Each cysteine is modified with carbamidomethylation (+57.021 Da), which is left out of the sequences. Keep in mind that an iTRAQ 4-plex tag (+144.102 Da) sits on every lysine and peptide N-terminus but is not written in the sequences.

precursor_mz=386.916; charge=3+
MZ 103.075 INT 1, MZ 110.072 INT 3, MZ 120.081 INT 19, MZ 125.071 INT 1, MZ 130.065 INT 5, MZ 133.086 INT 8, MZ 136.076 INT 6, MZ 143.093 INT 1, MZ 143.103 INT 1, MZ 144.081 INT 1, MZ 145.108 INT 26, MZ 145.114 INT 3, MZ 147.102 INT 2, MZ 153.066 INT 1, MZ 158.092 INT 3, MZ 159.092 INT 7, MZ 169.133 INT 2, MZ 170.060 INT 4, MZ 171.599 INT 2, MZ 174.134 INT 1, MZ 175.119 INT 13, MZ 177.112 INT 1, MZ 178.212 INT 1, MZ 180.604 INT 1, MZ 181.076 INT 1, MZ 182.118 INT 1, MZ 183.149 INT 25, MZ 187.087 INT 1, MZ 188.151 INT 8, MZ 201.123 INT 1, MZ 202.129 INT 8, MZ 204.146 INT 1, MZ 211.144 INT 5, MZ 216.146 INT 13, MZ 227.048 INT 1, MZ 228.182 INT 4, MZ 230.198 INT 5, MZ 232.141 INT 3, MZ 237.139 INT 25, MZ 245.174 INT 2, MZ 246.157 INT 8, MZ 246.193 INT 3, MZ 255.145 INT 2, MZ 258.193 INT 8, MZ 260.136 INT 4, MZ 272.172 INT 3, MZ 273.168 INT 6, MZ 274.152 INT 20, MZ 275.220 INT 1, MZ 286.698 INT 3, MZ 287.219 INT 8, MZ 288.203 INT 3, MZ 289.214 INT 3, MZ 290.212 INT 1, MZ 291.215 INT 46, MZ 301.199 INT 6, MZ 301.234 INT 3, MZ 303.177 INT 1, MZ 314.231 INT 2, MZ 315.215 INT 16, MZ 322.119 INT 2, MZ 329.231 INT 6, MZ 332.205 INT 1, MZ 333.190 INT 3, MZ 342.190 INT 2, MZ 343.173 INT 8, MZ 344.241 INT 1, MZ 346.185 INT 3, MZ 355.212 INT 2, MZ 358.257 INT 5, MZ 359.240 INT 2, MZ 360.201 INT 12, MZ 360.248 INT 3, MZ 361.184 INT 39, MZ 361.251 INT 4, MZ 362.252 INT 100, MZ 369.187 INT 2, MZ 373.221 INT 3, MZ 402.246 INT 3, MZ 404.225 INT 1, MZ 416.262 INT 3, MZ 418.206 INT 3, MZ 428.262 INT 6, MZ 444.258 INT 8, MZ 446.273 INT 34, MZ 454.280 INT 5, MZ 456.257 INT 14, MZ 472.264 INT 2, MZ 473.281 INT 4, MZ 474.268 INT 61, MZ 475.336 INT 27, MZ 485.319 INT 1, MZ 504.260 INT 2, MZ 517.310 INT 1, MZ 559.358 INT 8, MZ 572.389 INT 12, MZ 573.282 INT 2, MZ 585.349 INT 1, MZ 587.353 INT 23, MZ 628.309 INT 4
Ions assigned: 291.22: y1 | 362.25: y2 | 475.34: y3 | 572.39: y4 | 286.70: y4^2 | 274.15: b1 | 361.18: b2 | 474.27: b3 | 587.35: b4 | 344.24: y2-H2O | 343.17: b2-H2O | 456.26: b3-H2O | 246.16: a1 | 333.19: a2 | 446.27: a3 | 559.36: a4 | 183.15: int. LP-CO | 201.12: int. SL | 211.14: int. LP | 145.11: whole tag
Proposed peptide: ESLLPIAK
Conf.: 0.99
Modifications: only the fixed ones | Molecular formula: C48[13C]6H95N11[15N]2O14 | Monoisotopic mass: 1157.7263 Da | Intensity explained: 59% | Cleavages seen: 7 of 7 | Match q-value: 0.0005 | From protein: UTP--glucose-1-phosphate uridylyltransferase (Ugp2, Q91ZJ5) | Residues: 199-206 | Neutral mass: 1157.726 Da

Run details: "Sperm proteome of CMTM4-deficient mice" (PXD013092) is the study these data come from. The sample was taken from Mus musculus. Digestion enzyme: trypsin. The experiment used Q Exactive as its mass spectrometer.